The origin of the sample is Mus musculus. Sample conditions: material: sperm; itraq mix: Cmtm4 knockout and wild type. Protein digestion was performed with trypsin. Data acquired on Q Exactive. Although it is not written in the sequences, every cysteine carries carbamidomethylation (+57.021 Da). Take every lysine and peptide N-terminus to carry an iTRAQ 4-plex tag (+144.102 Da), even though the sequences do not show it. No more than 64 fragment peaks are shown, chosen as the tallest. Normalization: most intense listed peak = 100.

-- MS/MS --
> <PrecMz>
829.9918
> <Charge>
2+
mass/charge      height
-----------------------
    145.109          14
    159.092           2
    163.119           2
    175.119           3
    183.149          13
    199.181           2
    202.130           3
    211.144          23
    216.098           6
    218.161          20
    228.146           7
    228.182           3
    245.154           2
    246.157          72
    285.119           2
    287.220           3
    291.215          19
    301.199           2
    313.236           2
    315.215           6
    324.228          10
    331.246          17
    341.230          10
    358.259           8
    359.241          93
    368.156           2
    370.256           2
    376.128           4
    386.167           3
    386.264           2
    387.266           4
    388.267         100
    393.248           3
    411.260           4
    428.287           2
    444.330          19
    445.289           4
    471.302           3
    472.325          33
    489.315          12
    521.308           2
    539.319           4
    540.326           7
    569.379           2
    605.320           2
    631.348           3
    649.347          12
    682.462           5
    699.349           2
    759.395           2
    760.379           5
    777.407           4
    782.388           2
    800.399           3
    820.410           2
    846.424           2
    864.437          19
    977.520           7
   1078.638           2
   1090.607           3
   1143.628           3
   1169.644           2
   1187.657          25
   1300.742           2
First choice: TIIPLISQCTPK
Probability: 99%
PTMs: only the fixed ones; Formula: C69[13C]6H131N17[15N]2O20S; Calculated mass: 1657.9680 Da; Precursor mass error: +0.6 ppm; Explained intensity: 86%; Backbone bonds with an ion: 11 of 11; From protein: Malate dehydrogenase, mitochondrial (Mdh2, P08249); Location: 204-215; Organism: Mus musculus; Measured neutral mass: 1657.969 Da; Residues whose order the peaks leave open: none
Marked peaks: 145.11: whole tag | 183.15: IP-CO internal | 211.14: IP internal | 216.10: SQ internal | 218.16: a1 | 246.16: b1 | 291.22: y1 | 324.23: IIP internal | 331.25: a2 | 341.23: b2-H2O | 359.24: b2 | 370.26: y2-H2O | 376.13: SQC internal | 388.27: y2 | 411.26: PLIS internal | 444.33: a3 | 471.30: y3-H2O | 472.33: b3 | 489.32: y3 | 539.32: PLISQ internal | 569.38: b4 | 649.35: y4 | 682.46: b5 | 699.35: PLISQC internal | 759.40: y5-H2O | 760.38: y5-NH3 | 777.41: y5 | 846.42: y6-H2O | 864.44: y6 | 977.52: y7 | 1090.61: y8 | 1169.64: y9-H2O | 1187.66: y9 | 1300.74: y10